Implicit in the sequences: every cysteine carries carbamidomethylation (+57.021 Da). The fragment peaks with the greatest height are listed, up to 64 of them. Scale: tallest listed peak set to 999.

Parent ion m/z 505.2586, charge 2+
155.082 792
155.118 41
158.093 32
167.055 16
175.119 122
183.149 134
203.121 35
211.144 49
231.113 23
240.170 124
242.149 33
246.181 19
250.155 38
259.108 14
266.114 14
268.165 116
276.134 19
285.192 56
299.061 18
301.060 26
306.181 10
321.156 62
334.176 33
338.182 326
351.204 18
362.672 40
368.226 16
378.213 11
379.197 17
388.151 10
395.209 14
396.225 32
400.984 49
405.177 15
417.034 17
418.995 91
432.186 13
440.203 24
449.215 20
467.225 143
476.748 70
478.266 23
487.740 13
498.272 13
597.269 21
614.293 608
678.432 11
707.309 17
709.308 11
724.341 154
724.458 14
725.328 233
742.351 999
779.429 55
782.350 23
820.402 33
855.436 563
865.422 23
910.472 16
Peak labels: 175.12 is y1, 338.18 is y2, 467.23 is y3, 614.29 is y4, 742.35 is y5, 855.44 is y6, 476.75 is y7^2, 155.08 is b2, 268.17 is b3, 396.23 is b4, 158.09 is y1-NH3, 321.16 is y2-NH3, 449.22 is y3-H2O, 597.27 is y4-NH3, 724.34 is y5-H2O, 725.33 is y5-NH3, 362.67 is y5-H2O^2, 250.16 is b3-H2O, 378.21 is b4-H2O, 379.20 is b4-NH3, 240.17 is a3, 368.23 is a4, 183.15 is int PI-CO, 211.14 is int PI, 242.15 is int IQ, 276.13 is int QF, 405.18 is int QFE
Best match: GPIQFEYR (prob. 0.99)
Modified residues: none
Formula: C47H68N12O13
Error: -0.2 ppm
Intensity explained: 86%
Species: Aquifex aeolicus
Precursor neutral mass: 1008.503 Da
Order not fixed by the main ion series: none

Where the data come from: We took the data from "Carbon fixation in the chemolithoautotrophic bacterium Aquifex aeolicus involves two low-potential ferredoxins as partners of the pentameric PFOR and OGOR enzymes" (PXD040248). The specimen is from Aquifex aeolicus. Protein cleavage by trypsin. Mass spectrometer Q Exactive, fragmentation HCD.